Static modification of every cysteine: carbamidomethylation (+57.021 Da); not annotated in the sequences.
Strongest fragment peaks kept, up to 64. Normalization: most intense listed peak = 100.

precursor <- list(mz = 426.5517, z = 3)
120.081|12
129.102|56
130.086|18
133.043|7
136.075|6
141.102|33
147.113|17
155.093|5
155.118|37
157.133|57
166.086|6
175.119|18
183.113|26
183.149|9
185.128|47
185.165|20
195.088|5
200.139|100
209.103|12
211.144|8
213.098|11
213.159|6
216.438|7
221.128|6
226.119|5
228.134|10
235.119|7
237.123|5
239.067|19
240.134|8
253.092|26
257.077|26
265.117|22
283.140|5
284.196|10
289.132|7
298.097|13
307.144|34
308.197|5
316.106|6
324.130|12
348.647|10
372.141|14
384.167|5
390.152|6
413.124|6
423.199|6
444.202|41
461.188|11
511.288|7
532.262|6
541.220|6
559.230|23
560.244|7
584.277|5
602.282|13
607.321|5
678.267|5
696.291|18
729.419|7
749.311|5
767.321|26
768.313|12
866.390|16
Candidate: NIALVAHDHCK (confidence 0.99)
Mods: only the fixed ones | Formula: C54H88N18O16S | Mass error: -1.1 ppm | Intensity explained: 45%
Explained peaks:
* 200.139 = a2
* 129.102 = y1-H2O
* 444.202 = y3
* 307.144 = y2
* 767.321 = y6
* 559.230 = y4
* 130.086 = y1-NH3
* 696.291 = y5
* 147.113 = y1
* 866.390 = y7
* 324.130 = internal AHD
* 461.188 = internal AHDH
* 228.134 = b2
* 348.647 = y5 2+
* 284.196 = internal ALV
* 289.132 = y2-H2O
* 133.043 = immonium C(cam)
* 423.199 = internal VAHD
* 413.124 = internal DHC
* 541.220 = y4-H2O
* 390.152 = internal HDH
* 749.311 = y6-H2O
* 384.167 = y6 2+

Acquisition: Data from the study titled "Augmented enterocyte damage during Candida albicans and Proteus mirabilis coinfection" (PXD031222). Species listed for the study: Candida albicans and Proteus mirabilis HI4320. The sample: strain: HI4320; medium: KBM cell culture medium; treatment: none (unconditioned medium); time: 5 h. enzyme=trypsin. Instrument for these spectra: Q Exactive HF.